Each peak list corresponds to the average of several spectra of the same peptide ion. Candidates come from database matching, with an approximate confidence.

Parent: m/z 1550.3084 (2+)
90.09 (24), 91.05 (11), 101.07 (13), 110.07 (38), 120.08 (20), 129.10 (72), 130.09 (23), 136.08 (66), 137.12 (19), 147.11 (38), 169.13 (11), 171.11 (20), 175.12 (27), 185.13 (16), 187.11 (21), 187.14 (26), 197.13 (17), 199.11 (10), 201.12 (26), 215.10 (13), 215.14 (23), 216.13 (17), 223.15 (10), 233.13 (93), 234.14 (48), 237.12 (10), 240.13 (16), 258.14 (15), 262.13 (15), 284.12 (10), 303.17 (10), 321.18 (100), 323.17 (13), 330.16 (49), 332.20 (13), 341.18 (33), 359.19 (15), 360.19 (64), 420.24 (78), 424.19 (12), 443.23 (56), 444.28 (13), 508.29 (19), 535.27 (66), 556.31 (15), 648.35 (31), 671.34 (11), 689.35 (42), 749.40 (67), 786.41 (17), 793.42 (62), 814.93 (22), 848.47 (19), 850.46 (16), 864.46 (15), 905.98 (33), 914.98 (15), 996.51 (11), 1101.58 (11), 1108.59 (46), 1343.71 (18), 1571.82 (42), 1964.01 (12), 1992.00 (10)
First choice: IGSTIKTDREIELDGVTYPYVTIDVSSK
Confidence: firm
Could also be: n/a
PTMs: none; Formula: C137H223N33O48; Calculated mass: 3098.6023 Da; Backbone bonds with an ion: 18 of 27; Taxon: Escherichia coli; Order taken from the database: I1-G2, I5-E10, I11-E12, L13-D14, P19-Y20
Annotation:
* 147.11 = y1
* 234.14 = y2
* 321.18 = y3
* 420.24 = y4
* 535.27 = y5
* 648.35 = y6
* 749.40 = y7
* 848.47 = y8
* 1108.59 = y10
* 171.11 = b2
* 258.14 = b3
* 359.19 = b4
* 1101.58 = b10
* 1343.71 = b12
* 1571.82 = b14
* 786.41 = b14++
* 814.93 = b15++
* 864.46 = b16++
* 914.98 = b17++
* 996.51 = b18++
* 129.10 = y1-H2O
* 130.09 = y1-NH3
* 216.13 = y2-H2O
* 303.17 = y3-H2O
* 240.13 = b3-H2O
* 341.18 = b4-H2O
* 905.98 = b17-H2O++
* 187.11 = internal VS
* 187.14 = internal TI-CO
* 197.13 = internal TI-H2O
* 201.12 = internal VT
* 215.10 = internal DV
* 215.14 = internal TI
* 330.16 = internal TID
* 360.19 = internal PYV
* 424.19 = internal YPY
* 444.28 = internal TIKT
* 689.35 = internal PYVTID
* 136.08 = imm(Y)

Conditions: The sample is from Escherichia coli. These are HCD spectra.